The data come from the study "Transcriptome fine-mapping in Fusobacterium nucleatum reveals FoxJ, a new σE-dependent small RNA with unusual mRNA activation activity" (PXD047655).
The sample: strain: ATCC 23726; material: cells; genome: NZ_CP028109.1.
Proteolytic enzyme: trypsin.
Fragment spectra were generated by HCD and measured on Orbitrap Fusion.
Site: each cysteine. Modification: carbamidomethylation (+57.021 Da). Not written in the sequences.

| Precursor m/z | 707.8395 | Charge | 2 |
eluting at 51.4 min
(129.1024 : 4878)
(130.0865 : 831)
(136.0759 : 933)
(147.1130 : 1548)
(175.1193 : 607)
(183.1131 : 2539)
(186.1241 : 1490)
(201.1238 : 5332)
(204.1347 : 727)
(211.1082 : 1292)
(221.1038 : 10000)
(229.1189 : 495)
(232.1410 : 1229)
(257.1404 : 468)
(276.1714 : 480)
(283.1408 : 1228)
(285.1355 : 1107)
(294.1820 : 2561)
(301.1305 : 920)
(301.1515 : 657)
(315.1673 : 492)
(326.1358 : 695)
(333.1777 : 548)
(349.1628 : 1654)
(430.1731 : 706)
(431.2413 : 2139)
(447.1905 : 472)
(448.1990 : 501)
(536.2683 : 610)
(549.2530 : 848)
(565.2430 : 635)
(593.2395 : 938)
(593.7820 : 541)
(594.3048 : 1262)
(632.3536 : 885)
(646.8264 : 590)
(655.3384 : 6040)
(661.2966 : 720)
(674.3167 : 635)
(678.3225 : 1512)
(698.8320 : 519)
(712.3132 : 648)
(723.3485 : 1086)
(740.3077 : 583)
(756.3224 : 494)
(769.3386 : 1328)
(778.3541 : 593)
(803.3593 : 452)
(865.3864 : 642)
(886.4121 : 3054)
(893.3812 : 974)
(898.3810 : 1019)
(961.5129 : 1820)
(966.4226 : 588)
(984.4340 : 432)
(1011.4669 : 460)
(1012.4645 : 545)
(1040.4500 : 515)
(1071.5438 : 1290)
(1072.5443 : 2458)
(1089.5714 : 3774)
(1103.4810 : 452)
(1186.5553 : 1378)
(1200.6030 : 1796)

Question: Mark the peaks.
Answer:
  147.1130 y1+
  294.1820 y2+
  431.2413 y3+
  594.3048 y4+
  723.3485 y5+
  886.4121 y6+
  536.2683 y8++
  1186.5553 y9+
  593.7820 y9++
  229.1189 b2+
  984.4340 b8+
  129.1024 y1-H2O+
  130.0865 y1-NH3+
  276.1714 y2-H2O+
  211.1082 b2-H2O+
  326.1358 b3-H2O+
  674.3167 b6-H2O+
  803.3593 b7-H2O+
  966.4226 b8-H2O+
  1103.4810 b9-H2O+
  201.1238 a2+
  698.8320 prec-H2O++
  301.1515 int(N(deam)GK)
  430.1731 int(EYH)
  448.1990 int(YHF)
  593.2395 int(YEYH)
  136.0759 Y immonium

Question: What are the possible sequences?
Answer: EVN(deam)GKYEYHFK
Confidence in the match: 99%
Other possibilities: none close

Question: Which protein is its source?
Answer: Enolase (eno, Q8RI55), residues 252 to 262.